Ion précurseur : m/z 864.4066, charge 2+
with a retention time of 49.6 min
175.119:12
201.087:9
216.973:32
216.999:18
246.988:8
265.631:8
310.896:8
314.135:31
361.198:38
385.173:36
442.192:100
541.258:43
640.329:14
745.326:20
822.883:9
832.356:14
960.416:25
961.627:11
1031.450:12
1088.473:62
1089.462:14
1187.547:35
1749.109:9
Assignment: [+42.0106]-AAEAGVVGAGASPDGDWR
Estimated confidence: confident
Alternative assignments: none
Mods: acetylation on the N-terminus
Calculated monoisotopic mass: 1726.7911 Da
Error: +4.4 ppm
Share of listed intensity explained: 79%
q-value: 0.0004
Protein: Isoform 2 of Histone-binding protein RBBP7 (RBBP7, Q16576-2)
Protein positions: 2-19
Organism: Homo sapiens
Measured neutral mass: 1726.799 Da
Residues the ladder does not order: A1-E3, G10-A11, P13-D16
Peaks accounted for:
mz,ion
175.119,y1
201.087,internal AE
314.135,b3
361.198,y2
385.173,b4
442.192,b5
541.258,b6
640.329,b7
745.326,y6
832.356,y7
960.416,y9
1031.450,y10
1088.473,y11
1187.547,y12

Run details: Species of origin: Homo sapiens. Digested with trypsin. For these measurements the instrument was Q Exactive and fragmentation was done by HCD.